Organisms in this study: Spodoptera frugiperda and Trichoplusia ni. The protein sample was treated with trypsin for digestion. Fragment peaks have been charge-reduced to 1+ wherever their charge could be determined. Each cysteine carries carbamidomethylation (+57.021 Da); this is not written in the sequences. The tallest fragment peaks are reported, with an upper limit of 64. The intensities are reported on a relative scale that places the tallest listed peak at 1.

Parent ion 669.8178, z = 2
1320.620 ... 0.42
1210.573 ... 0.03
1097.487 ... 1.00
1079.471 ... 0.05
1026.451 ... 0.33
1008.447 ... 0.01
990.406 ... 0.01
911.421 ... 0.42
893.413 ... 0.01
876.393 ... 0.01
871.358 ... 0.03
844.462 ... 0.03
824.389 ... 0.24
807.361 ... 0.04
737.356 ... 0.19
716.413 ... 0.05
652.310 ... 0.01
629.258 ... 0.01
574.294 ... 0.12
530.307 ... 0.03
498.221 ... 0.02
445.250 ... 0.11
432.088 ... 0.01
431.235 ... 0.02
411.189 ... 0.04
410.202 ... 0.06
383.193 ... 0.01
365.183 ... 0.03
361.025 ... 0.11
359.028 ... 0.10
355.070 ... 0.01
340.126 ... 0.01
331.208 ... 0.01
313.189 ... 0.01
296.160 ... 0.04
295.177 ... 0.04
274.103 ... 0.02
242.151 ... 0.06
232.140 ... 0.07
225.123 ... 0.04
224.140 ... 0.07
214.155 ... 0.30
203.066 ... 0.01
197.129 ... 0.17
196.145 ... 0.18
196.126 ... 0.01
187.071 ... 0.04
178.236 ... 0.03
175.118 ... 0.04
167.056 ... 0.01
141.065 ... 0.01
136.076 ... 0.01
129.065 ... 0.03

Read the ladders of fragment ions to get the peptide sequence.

The precursor ion at m/z 669.8178 carries charge 2+, so its neutral mass is 1337.621 Da.

The y series goes from the C-terminus, and its starting value is water plus a proton (19.018):
y1 175.118: +156.100 = R
y2 232.140: +57.022 = G
y3 331.208: +99.068 = V
y4 445.250: +114.042 = N
y5 574.294: +129.044 = E
y6 737.356: +163.062 = Y
y7 824.389: +87.033 = S
y8 911.421: +87.032 = S
y9 1026.451: +115.030 = D
y10 1097.487: +71.036 = A
y11 1210.573: +113.086 = L/I
Spacing between the final y ion and MH+: 128.06 = Q

Stepping through the b ions from the N-terminus, beginning from a proton (1.007):
b2 242.151: +241.144 = a gap that may be L/I + Q (this step gives no order)
b3 313.189: +71.038 = A

The spectrum is assigned to QIADSSYENVGR, calculated mass 1337.621 Da. The mass differences alone cannot distinguish L from I.

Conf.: 99%
Assigned peaks:
imm Y	136.076
y1+	175.118
int. AD	187.071
int. DS	203.066
a2+	214.155
b2-H2O+	224.140
b2-NH3+	225.123
y2+	232.140
b2+	242.151
int. ADS	274.103
b3-H2O+	295.177
b3-NH3+	296.160
b3+	313.189
y3+	331.208
b4-H2O+	410.202
b4-NH3+	411.189
y4+	445.250
b5-NH3+	498.221
y5+	574.294
y6+	737.356
y7-NH3+	807.361
y7+	824.389
y8-H2O+	893.413
y8+	911.421
b9-H2O+	990.406
y9+	1026.451
y10-H2O+	1079.471
y10+	1097.487
y11+	1210.573